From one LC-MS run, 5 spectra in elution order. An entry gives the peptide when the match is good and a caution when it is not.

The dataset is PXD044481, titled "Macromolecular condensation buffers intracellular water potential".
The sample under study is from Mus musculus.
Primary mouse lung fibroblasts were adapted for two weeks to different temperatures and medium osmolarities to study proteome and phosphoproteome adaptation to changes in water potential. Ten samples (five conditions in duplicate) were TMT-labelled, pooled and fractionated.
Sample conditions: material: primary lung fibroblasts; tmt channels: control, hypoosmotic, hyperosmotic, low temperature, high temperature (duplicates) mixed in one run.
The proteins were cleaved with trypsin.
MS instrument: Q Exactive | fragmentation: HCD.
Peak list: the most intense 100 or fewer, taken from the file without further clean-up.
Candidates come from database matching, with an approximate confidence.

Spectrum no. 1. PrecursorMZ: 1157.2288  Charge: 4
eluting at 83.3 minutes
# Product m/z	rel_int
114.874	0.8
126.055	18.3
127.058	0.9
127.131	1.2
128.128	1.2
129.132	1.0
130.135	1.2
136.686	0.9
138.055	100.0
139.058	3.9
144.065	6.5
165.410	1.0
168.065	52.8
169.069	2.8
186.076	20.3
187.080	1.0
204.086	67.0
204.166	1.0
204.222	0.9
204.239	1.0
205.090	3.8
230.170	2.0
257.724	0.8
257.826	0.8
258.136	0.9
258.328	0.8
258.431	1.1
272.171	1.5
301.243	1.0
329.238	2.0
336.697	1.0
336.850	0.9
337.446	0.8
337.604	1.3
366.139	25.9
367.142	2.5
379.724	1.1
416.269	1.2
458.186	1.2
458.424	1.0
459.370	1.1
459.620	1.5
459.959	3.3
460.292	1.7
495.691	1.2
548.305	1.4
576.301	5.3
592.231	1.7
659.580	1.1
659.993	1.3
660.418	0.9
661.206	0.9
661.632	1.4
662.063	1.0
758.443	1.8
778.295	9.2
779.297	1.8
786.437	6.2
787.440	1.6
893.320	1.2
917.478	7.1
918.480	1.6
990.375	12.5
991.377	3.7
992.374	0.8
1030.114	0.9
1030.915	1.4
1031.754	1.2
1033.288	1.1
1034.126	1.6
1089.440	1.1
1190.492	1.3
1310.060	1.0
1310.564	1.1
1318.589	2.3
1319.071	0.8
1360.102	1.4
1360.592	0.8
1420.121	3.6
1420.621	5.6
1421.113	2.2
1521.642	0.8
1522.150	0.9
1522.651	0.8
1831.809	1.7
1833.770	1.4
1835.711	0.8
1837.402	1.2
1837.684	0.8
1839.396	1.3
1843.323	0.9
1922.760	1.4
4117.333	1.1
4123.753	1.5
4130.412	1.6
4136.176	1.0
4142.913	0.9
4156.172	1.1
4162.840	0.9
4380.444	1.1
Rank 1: [+229.1629]-VSC[+57.0215]PIMPC[+57.0215]SN[+1987.7138]ATVPDGEC[+57.0215]C[+57.0215]PR with an M+2 precursor
Estimated probability: 90%
PTMs: a TMT 6/10/11-plex tag on the N-terminus, carbamidomethylation on C3, carbamidomethylation on C8, an N-glycan of composition HexNAc5Hex6 on N10, carbamidomethylation on C18 and carbamidomethylation on C19
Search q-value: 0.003
Protein's organism: Mus musculus
Interpreted peaks:
- y(2), 272.171
- y(4), 592.231
- y(6), 778.295
- y(7), 893.320
- y(8), 990.375
- y(8) 2+, 495.691
- y(9), 1089.440
- y(10), 1190.492
- b(1), 329.238
- b(2), 416.269
- b(3), 576.301
- b(5), 786.437
- b(6), 917.478
- a(1), 301.243
- a(3), 548.305
- a(5), 758.443
- HexNAc fragment oxonium, 138.055
- HexNAc fragment oxonium, 144.065
- HexNAc-2H2O oxonium, 168.065
- HexNAc-H2O oxonium, 186.076
- HexNAc oxonium, 204.086
- HexHexNAc oxonium, 366.139
- Y0 2+, 1318.589
- Y1 2+, 1420.121
- tag ion, 230.170
- tag reporter, 127.131
- tag reporter, 128.128
- tag reporter, 129.132
- tag reporter, 130.135
- HexNAc fragment oxonium 13C, 139.058
- HexNAc-2H2O oxonium 13C, 169.069
- HexNAc-H2O oxonium 13C, 187.080
- HexHexNAc oxonium 13C, 367.142
- y(6) 13C, 779.297
- b(5) 13C, 787.440
- b(6) 13C, 918.480
- y(8) 13C, 991.377
- y(8) 13C2, 992.374
- Y1 2+ 13C, 1420.621
- Y1 2+ 13C2, 1421.113

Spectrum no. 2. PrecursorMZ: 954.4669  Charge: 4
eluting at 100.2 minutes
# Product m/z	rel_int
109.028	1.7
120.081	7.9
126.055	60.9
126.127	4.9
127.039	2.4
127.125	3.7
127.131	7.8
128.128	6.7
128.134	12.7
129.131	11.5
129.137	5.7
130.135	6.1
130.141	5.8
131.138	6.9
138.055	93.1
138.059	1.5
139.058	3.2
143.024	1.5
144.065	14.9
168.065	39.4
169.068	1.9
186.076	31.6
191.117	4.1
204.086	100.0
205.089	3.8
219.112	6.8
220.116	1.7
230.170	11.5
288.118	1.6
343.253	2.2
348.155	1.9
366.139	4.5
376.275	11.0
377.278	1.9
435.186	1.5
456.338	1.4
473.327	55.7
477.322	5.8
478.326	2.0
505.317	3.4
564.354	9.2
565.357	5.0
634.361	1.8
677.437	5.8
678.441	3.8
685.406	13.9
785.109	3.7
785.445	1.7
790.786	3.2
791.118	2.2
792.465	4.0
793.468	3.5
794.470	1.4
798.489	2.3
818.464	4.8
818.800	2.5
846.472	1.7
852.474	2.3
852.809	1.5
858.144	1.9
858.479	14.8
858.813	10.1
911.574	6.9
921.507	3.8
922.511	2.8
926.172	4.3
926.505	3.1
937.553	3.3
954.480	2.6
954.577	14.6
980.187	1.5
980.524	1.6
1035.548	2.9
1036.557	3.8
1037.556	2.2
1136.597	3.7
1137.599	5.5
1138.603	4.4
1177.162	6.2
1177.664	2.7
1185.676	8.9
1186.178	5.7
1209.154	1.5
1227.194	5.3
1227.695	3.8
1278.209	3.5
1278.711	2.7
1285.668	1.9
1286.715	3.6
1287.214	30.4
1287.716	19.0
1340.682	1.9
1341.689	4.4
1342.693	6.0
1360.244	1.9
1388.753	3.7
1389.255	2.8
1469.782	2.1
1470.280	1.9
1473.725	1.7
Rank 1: [+229.1629]-LINK[+229.1629]FNSSSSSLEEK[+229.1629] with an N-glycan of about 1444 Da, composition not settled
Estimated probability: 90%
Interpreted peaks:
- y(1), 376.275
- y(2), 505.317
- y(3), 634.361
- y(6), 921.507
- b(1), 343.253
- b(2), 456.338
- HexNAc fragment oxonium, 138.055
- HexNAc fragment oxonium, 144.065
- HexNAc-2H2O oxonium, 168.065
- HexNAc-H2O oxonium, 186.076
- HexNAc oxonium, 204.086
- HexHexNAc oxonium, 366.139
- Y0 3+, 790.786
- Y1 3+, 858.479
- Y2 3+, 926.172
- Y3 3+, 980.187
- Y0 2+, 1185.676
- Y1 2+, 1287.214
- Y1+Fuc 2+, 1360.244
- Y2 2+, 1388.753
- Y3 2+, 1469.782
- parent 4+, 954.480
- imm(F), 120.081
- tag ion, 230.170
- tag reporter, 126.127
- tag reporter, 127.125
- tag reporter, 127.131
- tag reporter, 128.128
- tag reporter, 128.134
- tag reporter, 129.131
- tag reporter, 129.137
- tag reporter, 130.135
- tag reporter, 130.141
- tag reporter, 131.138
- HexNAc fragment oxonium 13C, 139.058
- HexNAc-2H2O oxonium 13C, 169.068
- HexNAc oxonium 13C, 205.089
- y(1) 13C, 377.278
- Y0 3+ 13C, 791.118
- Y1 3+ 13C, 858.813
- y(6) 13C, 922.511
- Y2 3+ 13C, 926.505
- Y3 3+ 13C, 980.524
- Y0 2+ 13C, 1186.178
- Y1 2+ 13C, 1287.716
- Y2 2+ 13C, 1389.255
- Y3 2+ 13C, 1470.280

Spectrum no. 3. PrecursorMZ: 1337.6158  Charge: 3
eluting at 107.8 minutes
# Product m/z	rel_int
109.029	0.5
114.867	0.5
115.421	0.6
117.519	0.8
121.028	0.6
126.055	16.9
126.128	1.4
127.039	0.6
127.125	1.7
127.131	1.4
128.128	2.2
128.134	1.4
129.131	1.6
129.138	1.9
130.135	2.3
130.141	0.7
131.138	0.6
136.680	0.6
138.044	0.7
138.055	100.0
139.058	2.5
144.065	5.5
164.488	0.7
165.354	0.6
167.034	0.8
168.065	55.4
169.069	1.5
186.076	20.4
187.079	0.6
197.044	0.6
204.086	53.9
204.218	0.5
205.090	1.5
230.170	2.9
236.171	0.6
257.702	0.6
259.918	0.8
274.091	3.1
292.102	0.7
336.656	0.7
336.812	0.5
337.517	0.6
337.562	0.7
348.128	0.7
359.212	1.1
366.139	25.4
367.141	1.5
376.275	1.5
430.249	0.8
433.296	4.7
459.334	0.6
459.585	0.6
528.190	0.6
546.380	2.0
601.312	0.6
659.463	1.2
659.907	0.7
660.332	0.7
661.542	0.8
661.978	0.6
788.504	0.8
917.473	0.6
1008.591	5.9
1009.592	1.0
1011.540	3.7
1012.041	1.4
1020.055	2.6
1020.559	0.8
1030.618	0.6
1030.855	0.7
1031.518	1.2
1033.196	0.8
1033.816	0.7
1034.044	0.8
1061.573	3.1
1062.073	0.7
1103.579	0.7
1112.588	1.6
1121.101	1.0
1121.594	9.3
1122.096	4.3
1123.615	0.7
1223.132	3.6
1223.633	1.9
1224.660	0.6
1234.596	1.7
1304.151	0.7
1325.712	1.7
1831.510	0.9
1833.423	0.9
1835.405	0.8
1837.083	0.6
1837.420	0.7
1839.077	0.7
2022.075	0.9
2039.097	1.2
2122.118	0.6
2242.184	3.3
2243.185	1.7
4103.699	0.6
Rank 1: [+229.1629]-EAGNITTDGYEILGK[+229.1629], glycosylated (about 1972 Da of glycan, composition uncertain)
Estimated probability: 90%
Interpreted peaks:
- y(1), 376.275
- y(2), 433.296
- y(3), 546.380
- y(4), 659.463
- y(7), 1008.591
- y(10), 1325.712
- b(1), 359.212
- b(8), 1031.518
- HexNAc fragment oxonium, 138.055
- HexNAc fragment oxonium, 144.065
- HexNAc-2H2O oxonium, 168.065
- HexNAc-H2O oxonium, 186.076
- HexNAc oxonium, 204.086
- HexHexNAc oxonium, 366.139
- Y0 2+, 1020.055
- Y1 2+, 1121.594
- Y2 2+, 1223.132
- Y0, 2039.097
- Y1, 2242.184
- tag ion, 230.170
- tag reporter, 126.128
- tag reporter, 127.125
- tag reporter, 127.131
- tag reporter, 128.128
- tag reporter, 128.134
- tag reporter, 129.131
- tag reporter, 129.138
- tag reporter, 130.135
- tag reporter, 130.141
- tag reporter, 131.138
- HexNAc fragment oxonium 13C, 139.058
- HexNAc-2H2O oxonium 13C, 169.069
- HexNAc-H2O oxonium 13C, 187.079
- HexNAc oxonium 13C, 205.090
- HexHexNAc oxonium 13C, 367.141
- y(7) 13C, 1009.592
- Y0 2+ 13C, 1020.559
- Y1 2+ 13C, 1122.096
- Y2 2+ 13C, 1223.633
- Y1 13C, 2243.185

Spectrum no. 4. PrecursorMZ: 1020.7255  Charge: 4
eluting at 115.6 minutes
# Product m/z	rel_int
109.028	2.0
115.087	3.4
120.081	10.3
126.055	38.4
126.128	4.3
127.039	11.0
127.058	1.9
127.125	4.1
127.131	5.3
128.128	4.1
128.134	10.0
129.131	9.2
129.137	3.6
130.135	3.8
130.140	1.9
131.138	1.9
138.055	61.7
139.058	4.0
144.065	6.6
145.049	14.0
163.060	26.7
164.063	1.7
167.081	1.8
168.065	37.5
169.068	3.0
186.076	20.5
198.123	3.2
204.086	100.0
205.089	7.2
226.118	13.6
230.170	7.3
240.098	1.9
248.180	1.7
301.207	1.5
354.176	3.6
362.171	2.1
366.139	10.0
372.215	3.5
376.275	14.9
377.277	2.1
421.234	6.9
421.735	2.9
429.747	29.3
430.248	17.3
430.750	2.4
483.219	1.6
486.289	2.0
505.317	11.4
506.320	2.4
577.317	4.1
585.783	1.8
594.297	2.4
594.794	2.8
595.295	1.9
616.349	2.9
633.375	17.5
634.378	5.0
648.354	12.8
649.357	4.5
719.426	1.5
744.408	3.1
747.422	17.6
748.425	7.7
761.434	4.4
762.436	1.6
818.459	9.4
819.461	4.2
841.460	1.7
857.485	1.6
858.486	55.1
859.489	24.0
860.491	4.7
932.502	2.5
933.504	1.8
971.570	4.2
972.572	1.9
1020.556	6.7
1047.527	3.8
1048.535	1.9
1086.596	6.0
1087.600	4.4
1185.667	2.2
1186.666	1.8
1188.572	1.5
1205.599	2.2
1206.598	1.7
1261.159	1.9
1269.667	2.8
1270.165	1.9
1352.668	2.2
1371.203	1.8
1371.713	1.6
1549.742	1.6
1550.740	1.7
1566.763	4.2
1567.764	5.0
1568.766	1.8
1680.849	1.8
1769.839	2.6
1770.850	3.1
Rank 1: no peptide assigned

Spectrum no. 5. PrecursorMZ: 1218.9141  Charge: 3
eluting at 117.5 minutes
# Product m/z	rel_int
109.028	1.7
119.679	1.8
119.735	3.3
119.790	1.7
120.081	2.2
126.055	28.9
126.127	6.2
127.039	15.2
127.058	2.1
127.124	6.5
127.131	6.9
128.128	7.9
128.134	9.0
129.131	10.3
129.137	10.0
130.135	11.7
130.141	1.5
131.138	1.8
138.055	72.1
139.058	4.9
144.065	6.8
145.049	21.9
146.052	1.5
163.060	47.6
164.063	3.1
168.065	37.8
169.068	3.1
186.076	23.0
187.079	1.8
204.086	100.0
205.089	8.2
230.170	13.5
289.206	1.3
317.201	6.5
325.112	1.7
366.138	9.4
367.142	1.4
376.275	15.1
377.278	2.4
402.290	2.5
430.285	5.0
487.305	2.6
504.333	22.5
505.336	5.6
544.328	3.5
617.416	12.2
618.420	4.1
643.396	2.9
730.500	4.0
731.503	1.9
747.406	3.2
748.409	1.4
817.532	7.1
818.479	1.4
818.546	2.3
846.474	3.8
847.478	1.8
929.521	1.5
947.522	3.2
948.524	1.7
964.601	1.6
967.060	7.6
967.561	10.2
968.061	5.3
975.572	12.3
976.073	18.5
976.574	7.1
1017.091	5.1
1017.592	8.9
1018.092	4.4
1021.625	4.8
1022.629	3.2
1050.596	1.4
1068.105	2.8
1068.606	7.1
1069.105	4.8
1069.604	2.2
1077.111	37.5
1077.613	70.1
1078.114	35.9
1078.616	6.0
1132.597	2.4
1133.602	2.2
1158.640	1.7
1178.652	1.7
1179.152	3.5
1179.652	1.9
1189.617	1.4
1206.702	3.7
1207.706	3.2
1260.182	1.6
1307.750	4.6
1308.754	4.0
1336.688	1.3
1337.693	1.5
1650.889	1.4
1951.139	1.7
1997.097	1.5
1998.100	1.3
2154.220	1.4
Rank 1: [+229.1629]-SIN[+1702.5813]VTGQGFSLIQK[+229.1629] with an M+2 precursor
Estimated probability: 90%
PTMs: a TMT 6/10/11-plex tag on the N-terminus, an N-glycan of composition HexNAc2Hex8 on N3 and a TMT 6/10/11-plex tag on K14
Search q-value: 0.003
Interpreted peaks:
- y(1), 376.275
- y(2), 504.333
- y(3), 617.416
- y(4), 730.500
- y(5), 817.532
- y(6), 964.601
- y(7), 1021.625
- y(9), 1206.702
- y(10), 1307.750
- b(1), 317.201
- b(2), 430.285
- b(3), 544.328
- b(4), 643.396
- b(7), 929.521
- y(2)-NH3, 487.305
- a(1), 289.206
- a(2), 402.290
- HexNAc fragment oxonium, 138.055
- HexNAc fragment oxonium, 144.065
- HexNAc-2H2O oxonium, 168.065
- HexNAc-H2O oxonium, 186.076
- HexNAc oxonium, 204.086
- HexHexNAc oxonium, 366.138
- Y0 2+, 975.572
- Y1 2+, 1077.111
- Y2 2+, 1178.652
- imm(F), 120.081
- tag ion, 230.170
- tag reporter, 126.127
- tag reporter, 127.124
- tag reporter, 127.131
- tag reporter, 128.128
- tag reporter, 128.134
- tag reporter, 129.131
- tag reporter, 129.137
- tag reporter, 130.135
- tag reporter, 130.141
- tag reporter, 131.138
- HexNAc fragment oxonium 13C, 139.058
- HexNAc-2H2O oxonium 13C, 169.068
- HexNAc-H2O oxonium 13C, 187.079
- HexNAc oxonium 13C, 205.089
- HexHexNAc oxonium 13C, 367.142
- y(1) 13C, 377.278
- y(2) 13C, 505.336
- y(3) 13C, 618.420
- y(4) 13C, 731.503
- Y0 2+ 13C, 976.073
- Y0 2+ 13C2, 976.574
- y(7) 13C, 1022.629
- Y1 2+ 13C, 1077.613
- Y1 2+ 13C2, 1078.114
- Y1 2+ 13C3, 1078.616
- Y2 2+ 13C, 1179.152
- Y2 2+ 13C2, 1179.652
- y(9) 13C, 1207.706
- y(10) 13C, 1308.754